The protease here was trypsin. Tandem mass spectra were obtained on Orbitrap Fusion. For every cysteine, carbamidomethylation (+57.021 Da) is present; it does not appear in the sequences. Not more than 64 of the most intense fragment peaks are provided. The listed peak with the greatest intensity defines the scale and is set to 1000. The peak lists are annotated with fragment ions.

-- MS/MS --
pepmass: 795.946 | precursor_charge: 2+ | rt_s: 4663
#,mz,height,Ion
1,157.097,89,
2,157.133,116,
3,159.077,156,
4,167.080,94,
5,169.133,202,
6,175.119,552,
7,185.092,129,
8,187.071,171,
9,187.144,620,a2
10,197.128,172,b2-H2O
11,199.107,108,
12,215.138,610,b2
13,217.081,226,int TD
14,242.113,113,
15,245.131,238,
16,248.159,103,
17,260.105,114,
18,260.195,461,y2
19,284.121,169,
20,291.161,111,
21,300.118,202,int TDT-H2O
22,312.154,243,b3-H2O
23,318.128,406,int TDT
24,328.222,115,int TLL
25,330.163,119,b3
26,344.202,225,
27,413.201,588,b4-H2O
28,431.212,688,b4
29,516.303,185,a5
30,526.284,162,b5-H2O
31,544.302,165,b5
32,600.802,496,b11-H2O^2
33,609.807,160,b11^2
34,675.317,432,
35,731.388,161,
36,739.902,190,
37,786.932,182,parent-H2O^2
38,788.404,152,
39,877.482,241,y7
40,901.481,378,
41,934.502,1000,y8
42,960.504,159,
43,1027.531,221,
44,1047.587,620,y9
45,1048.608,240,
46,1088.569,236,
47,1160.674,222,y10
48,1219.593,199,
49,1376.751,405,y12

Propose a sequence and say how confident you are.
ITDTLLGHEHTLLK 99%

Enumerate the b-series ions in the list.
b2, b3, b4, b5 and b11.

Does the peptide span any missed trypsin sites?
None were missed.

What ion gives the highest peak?
Identity of m/z 934.502: y8 - the last 8 residues (GHEHTLLK), charge 1+.

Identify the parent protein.
Tellurite resistance protein (SPO2986, Q5LP64, Ruegeria pomeroyi), residues 145 to 158.